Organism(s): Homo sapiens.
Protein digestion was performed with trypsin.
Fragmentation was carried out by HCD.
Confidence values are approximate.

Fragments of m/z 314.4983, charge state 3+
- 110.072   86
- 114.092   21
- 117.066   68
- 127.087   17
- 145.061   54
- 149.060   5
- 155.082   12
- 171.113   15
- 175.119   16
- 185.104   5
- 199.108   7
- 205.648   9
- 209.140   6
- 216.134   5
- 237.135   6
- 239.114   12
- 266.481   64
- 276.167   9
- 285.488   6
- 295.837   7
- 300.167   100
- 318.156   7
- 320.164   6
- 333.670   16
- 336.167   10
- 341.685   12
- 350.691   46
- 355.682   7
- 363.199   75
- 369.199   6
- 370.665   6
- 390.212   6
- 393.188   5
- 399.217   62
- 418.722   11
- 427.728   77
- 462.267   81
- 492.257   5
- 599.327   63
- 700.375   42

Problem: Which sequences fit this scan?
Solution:
* SGPTHVSTR	99%

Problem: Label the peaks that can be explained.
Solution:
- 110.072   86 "H immonium"
- 114.092   21 "?"
- 117.066   68 "a_2"
- 127.087   17 "int GP-28"
- 145.061   54 "b_2"
- 149.060   5 "?"
- 155.082   12 "int GP"
- 171.113   15 "int PT-28"
- 175.119   16 "y_1"
- 185.104   5 "?"
- 199.108   7 "int PT"
- 205.648   9 "?"
- 209.140   6 "int HV-28"
- 216.134   5 "?"
- 237.135   6 "int HV"
- 239.114   12 "int TH"
- 266.481   64 "y_7^3+"
- 276.167   9 "y_2"
- 285.488   6 "y_8^3+"
- 295.837   7 "?"
- 300.167   100 "y_5^2+"
- 318.156   7 "int PTH-18"
- 320.164   6 "?"
- 333.670   16 "?"
- 336.167   10 "int PTH"
- 341.685   12 "y_6-18^2+"
- 350.691   46 "y_6^2+"
- 355.682   7 "?"
- 363.199   75 "y_3"
- 369.199   6 "?"
- 370.665   6 "?"
- 390.212   6 "y_7-18^2+"
- 393.188   5 "int GPTH"
- 399.217   62 "y_7^2+"
- 418.722   11 "y_8-18^2+"
- 427.728   77 "y_8^2+"
- 462.267   81 "y_4"
- 492.257   5 "?"
- 599.327   63 "y_5"
- 700.375   42 "y_6"